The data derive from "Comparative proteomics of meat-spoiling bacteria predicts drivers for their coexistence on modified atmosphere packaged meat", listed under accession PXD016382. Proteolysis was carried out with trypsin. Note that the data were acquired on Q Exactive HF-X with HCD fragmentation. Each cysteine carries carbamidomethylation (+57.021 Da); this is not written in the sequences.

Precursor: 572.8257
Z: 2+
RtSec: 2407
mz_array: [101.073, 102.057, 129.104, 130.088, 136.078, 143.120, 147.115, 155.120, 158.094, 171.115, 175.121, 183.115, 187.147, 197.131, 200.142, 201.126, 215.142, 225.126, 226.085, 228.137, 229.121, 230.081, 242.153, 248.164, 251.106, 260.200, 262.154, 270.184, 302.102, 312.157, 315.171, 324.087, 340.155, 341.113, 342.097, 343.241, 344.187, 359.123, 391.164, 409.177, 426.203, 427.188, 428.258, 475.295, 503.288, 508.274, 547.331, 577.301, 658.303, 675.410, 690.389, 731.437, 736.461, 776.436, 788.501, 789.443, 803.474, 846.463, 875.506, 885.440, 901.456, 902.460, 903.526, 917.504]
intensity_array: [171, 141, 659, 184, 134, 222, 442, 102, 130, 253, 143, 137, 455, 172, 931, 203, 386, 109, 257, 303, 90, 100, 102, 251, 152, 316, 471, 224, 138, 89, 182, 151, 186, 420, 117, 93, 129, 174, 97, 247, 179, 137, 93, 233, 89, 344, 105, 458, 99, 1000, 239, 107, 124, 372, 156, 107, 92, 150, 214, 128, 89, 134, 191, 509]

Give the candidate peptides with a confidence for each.
* NIADIKDDIK	90%

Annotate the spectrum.
y1-H2O at 129.104 | y1-NH3 at 130.088 | y1 at 147.115 | a2 at 200.142 | b2 at 228.137 | y2 at 260.200 | internal ADIK at 428.258 | y6 at 731.437 | y7 at 846.463 | b8 at 885.440 | y8 at 917.504

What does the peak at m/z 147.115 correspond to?
m/z 147.115 is labelled y1, which refers to the last residue (K), charge 1+.

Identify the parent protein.
16S rRNA (cytosine(967)-C(5))-methyltransferase (rsmB, A0AAW8R7F2, Carnobacterium divergens), residues 143 to 152 (not unique: other genes encoding it, 1).

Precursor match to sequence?
We calculate m/z 572.8141, so the error is +20.3 ppm.

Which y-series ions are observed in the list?
y1, y2, y6, y7 and y8.